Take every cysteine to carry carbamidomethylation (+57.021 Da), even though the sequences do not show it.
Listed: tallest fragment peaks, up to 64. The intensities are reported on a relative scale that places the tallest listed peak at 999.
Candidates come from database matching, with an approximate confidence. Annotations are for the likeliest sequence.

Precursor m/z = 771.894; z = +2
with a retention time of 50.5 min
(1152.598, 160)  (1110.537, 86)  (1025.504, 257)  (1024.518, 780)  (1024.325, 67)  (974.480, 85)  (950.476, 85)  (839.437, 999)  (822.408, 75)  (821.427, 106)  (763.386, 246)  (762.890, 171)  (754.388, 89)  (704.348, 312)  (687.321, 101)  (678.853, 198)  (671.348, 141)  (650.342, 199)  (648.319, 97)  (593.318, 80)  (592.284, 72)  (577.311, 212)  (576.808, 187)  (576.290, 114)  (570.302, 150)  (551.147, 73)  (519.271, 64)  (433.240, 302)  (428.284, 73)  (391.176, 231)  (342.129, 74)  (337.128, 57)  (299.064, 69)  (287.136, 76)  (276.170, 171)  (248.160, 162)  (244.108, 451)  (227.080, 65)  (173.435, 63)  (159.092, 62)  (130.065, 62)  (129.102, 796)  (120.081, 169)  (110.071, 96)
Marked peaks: 248.160 = y_2 | 433.240 = y_4 | 570.302 = y_5 | 671.348 = y_6 | 839.437 = y_8 | 1024.518 = y_10 | 1152.598 = y_11 | 576.808 = y_11(2+) | 650.342 = y_12(2+) | 678.853 = y_13(2+) | 244.108 = b_2 | 391.176 = b_3 | 519.271 = b_4 | 576.290 = b_5 | 704.348 = b_6 | 1110.537 = b_10 | 648.319 = b_12(2+) | 129.102 = y_1-18 | 821.427 = y_8-18 | 822.408 = y_8-17 | 950.476 = y_9-17 | 687.321 = b_6-17 | 762.890 = p-18(2+) | 763.386 = p-17(2+) | 276.170 = int FK | 287.136 = int GQT | 592.284 = int PATHGQ | 110.071 = imm H | 120.081 = imm F | 159.092 = imm W | 577.311 = y_11(2+) iso1
Call: WGFKGQPATHGQTK
Confidence: 99%
PTMs: none
Molecular formula: C70H103N21O19
Backbone bonds with an ion: 10 of 13
Protein: Large ribosomal subunit protein uL3m (MRPL3, P09001)
Protein positions: 222-235
Taxon: Homo sapiens
Stretches of unproven order: P7-A8, G11-Q12, T13-K14

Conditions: The study covers Homo sapiens and Mus musculus. For digestion, trypsin was used. Source instrument: Q Exactive.